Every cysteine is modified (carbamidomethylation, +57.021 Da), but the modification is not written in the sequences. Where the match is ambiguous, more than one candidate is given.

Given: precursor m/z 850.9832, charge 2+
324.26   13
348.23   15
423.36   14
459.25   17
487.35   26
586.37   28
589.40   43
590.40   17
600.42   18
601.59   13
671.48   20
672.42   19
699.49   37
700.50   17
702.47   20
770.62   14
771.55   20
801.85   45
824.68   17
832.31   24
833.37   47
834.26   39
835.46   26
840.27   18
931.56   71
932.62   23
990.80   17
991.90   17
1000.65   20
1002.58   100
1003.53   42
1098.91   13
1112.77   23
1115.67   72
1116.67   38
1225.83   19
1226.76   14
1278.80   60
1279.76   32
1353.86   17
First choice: VPLLYLANDILQNSK (0.99)
Mass error: +0.6 ppm; Explained intensity: 70%; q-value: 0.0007; Order not shown by the fragments: P2-L4, N8-D9, N13-K15
Explained peaks:
mz,ion
348.23,y3
589.40,y5
702.47,y6
931.56,y8
1002.58,y9
1115.67,y10
1278.80,y11
801.85,y14^2
423.36,b4
586.37,b5
699.49,b6
770.62,b7
1112.77,b10
1225.83,b11
1353.86,b12
459.25,y4-NH3
671.48,a6
590.40,y5 M+1
700.50,b6 M+1
932.62,y8 M+1
1003.53,y9 M+1
1116.67,y10 M+1
1226.76,b11 M+1
1279.76,y11 M+1

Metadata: The material is from Arabidopsis thaliana. Proteolysis: trypsin. The mass spectrometer used for acquisition was LTQ Orbitrap Velos. Low-resolution MS/MS; allow 0.5 m/z on fragment masses.